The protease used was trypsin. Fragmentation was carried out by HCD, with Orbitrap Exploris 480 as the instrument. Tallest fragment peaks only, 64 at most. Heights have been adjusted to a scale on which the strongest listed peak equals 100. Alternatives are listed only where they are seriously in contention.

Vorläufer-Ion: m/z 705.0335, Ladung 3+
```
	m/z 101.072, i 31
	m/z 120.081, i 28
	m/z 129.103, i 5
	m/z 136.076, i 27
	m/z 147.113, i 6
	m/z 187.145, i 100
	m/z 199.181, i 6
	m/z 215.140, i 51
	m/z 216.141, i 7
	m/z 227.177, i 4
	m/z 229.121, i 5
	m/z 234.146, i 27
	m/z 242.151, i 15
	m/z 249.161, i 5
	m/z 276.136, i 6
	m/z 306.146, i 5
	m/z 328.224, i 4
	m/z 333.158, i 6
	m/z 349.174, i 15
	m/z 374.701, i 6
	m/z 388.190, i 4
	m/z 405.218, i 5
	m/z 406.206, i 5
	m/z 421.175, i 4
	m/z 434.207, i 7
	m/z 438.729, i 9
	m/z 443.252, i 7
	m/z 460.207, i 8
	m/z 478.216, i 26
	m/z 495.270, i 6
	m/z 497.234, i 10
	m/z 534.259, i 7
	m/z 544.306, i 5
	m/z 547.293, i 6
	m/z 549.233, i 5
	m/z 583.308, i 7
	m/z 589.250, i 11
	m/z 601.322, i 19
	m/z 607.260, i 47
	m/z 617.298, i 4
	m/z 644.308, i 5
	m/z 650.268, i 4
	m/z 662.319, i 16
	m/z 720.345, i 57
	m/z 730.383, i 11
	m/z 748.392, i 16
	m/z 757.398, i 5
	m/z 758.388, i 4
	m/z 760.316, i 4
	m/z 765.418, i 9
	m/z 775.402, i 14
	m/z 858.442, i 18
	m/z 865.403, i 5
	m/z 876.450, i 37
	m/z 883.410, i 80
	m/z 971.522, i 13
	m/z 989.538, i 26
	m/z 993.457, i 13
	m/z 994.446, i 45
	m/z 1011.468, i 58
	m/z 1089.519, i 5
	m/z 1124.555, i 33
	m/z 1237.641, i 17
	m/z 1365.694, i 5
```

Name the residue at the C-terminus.
Lysine, i.e. K.

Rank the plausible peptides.
TLLDTGFQLLQYLEEDSK
Estimated probability: 0.99

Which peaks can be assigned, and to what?
y1 at 147.11 | y2 at 234.15 | y3 at 349.17 | y4 at 478.22 | y5 at 607.26 | y6 at 720.35 | y7 at 883.41 | y8 at 1011.47 | y9 at 1124.56 | y10 at 1237.64 | y11 at 1365.69 | b2 at 215.14 | b3 at 328.22 | b4 at 443.25 | b5 at 544.31 | b6 at 601.32 | b7 at 748.39 | b8 at 876.45 | b9 at 989.54 | y1-H2O at 129.10 | y4-H2O at 460.21 | y5-H2O at 589.25 | y7-H2O at 865.40 | y8-H2O at 993.46 | y8-NH3 at 994.45 | y8-H2O^2+ at 497.23 | b6-H2O at 583.31 | b7-H2O at 730.38 | b8-H2O at 858.44 | b9-H2O at 971.52 | a2 at 187.15 | internal LL-CO at 199.18 | internal LL at 227.18 | internal LD at 229.12 | internal QL at 242.15 | internal FQ at 276.14 | internal TGF at 306.15 | internal GFQ at 333.16 | internal LQY at 405.22 | internal DTGF at 421.18 | internal TGFQ at 434.21 | internal QYLE at 534.26 | imm Q at 101.07 | imm F at 120.08 | imm Y at 136.08

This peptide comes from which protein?
Adenylyl-sulfate reductase subunit alpha (aprA, A0A4P6HRV0, Solidesulfovibrio carbinolicus), residues 564 to 581.